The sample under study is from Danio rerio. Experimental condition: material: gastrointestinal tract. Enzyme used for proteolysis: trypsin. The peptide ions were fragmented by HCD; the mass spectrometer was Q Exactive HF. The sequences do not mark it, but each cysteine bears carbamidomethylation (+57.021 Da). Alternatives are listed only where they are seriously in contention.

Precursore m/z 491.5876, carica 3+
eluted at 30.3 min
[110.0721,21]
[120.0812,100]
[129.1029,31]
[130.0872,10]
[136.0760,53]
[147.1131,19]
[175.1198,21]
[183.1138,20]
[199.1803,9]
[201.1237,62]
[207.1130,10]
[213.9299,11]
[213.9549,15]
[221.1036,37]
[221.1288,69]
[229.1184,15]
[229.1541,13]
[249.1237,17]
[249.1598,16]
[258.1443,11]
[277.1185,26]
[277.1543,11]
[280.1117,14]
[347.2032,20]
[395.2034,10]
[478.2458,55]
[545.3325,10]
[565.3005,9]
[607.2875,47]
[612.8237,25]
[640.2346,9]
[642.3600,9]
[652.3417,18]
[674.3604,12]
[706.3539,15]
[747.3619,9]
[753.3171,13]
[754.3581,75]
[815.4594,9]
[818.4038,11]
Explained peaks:
Imm-F 120.0812
b7-NH3 754.3581
a2 221.1288
y1-H2O 129.1029
y11++ 612.8237
Imm-H 110.0721
y1 147.1131
b2 249.1237
y2-NH3 258.1443
y1-NH3 130.0872
y7 815.4594
Assignment: TFGNTHLANELQK - 60%; or none of these - 40%